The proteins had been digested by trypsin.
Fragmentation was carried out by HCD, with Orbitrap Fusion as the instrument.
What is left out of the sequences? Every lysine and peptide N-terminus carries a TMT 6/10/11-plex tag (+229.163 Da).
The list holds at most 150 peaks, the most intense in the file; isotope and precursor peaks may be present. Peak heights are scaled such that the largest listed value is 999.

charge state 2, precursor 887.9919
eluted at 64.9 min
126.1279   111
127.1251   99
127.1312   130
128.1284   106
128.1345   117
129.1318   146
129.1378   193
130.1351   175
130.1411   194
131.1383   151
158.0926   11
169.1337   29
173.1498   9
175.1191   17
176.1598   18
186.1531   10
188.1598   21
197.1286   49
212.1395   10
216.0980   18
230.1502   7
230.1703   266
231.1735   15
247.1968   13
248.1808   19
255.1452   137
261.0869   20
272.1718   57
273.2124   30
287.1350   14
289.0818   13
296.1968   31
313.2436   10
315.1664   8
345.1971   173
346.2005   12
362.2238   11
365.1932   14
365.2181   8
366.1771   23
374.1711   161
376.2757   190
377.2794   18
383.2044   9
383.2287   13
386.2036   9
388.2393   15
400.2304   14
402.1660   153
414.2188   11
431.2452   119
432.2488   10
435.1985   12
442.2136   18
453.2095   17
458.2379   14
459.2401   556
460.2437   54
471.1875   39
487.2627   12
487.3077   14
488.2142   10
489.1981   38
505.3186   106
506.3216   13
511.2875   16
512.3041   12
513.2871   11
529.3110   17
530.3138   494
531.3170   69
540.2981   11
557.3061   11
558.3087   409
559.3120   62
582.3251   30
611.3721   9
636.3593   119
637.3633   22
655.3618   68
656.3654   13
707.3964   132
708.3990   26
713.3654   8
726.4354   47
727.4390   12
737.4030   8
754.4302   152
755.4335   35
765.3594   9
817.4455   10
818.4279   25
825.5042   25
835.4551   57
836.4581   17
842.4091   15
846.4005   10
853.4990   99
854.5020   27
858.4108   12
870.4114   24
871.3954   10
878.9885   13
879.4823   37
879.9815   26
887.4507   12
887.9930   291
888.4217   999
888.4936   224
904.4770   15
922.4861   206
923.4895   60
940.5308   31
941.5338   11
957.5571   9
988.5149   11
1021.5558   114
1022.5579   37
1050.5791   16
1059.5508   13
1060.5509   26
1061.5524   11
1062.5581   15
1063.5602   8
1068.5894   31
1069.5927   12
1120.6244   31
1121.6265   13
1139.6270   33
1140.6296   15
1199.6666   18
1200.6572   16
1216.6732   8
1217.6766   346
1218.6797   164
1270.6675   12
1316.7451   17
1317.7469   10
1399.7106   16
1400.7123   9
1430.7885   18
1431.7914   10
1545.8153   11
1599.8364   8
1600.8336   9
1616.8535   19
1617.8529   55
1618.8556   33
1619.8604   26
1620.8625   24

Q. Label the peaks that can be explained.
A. 376.2757 = y_1, 505.3186 = y_2, 636.3593 = y_3, 707.3964 = y_4, 835.4551 = y_5, 922.4861 = y_6, 1021.5558 = y_7, 1120.6244 = y_8, 1217.6766 = y_9, 1316.7451 = y_10, 1430.7885 = y_11, 345.1971 = b_1, 459.2401 = b_2, 558.3087 = b_3, 655.3618 = b_4, 754.4302 = b_5, 853.4990 = b_6, 940.5308 = b_7, 1068.5894 = b_8, 1139.6270 = b_9, 1270.6675 = b_10, 1399.7106 = b_11, 487.3077 = y_2-H2O, 817.4455 = y_5-H2O, 818.4279 = y_5-NH3, 904.4770 = y_6-H2O, 1199.6666 = y_9-H2O, 442.2136 = b_2-NH3, 540.2981 = b_3-H2O, 737.4030 = b_5-NH3, 1050.5791 = b_8-H2O, 431.2452 = a_2, 530.3138 = a_3, 726.4354 = a_5, 825.5042 = a_6, 878.9885 = prec-H2O++, 879.4823 = prec-NH3++, 887.9930 = prec++, 169.1337 = int(VP-CO), 197.1286 = int(VP), 216.0980 = int(SQ), 287.1350 = int(SQA), 296.1968 = int(VPV), 315.1664 = int(VSQ), 383.2287 = int(PVVS), 386.2036 = int(VSQA), 511.2875 = int(PVVSQ), 582.3251 = int(PVVSQA), 230.1703 = intact tag, 126.1279 = reporter ion, 127.1251 = reporter ion, 127.1312 = reporter ion, 128.1284 = reporter ion, 128.1345 = reporter ion, 129.1318 = reporter ion, 129.1378 = reporter ion, 130.1351 = reporter ion, 130.1411 = reporter ion, 131.1383 = reporter ion, 231.1735 = intact tag 13C, 346.2005 = b_1 13C, 377.2794 = y_1 13C, 432.2488 = a_2 13C, 460.2437 = b_2 13C, 506.3216 = y_2 13C, 531.3170 = a_3 13C, 559.3120 = b_3 13C, 637.3633 = y_3 13C, 656.3654 = b_4 13C, 708.3990 = y_4 13C, 727.4390 = a_5 13C, 755.4335 = b_5 13C, 836.4581 = y_5 13C, 854.5020 = b_6 13C, 879.9815 = prec-NH3++ 13C, 888.4936 = prec++ 13C, 923.4895 = y_6 13C, 941.5338 = b_7 13C, 1022.5579 = y_7 13C, 1069.5927 = b_8 13C, 1121.6265 = y_8 13C, 1140.6296 = b_9 13C, 1218.6797 = y_9 13C, 1317.7469 = y_10 13C, 1400.7123 = b_11 13C, 1431.7914 = y_11 13C

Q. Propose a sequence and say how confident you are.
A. DNVPVVSQAMEK, 99%

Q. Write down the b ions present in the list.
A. b1, b2, b3, b4, b5, b6, b7, b8, b9, b10 and b11.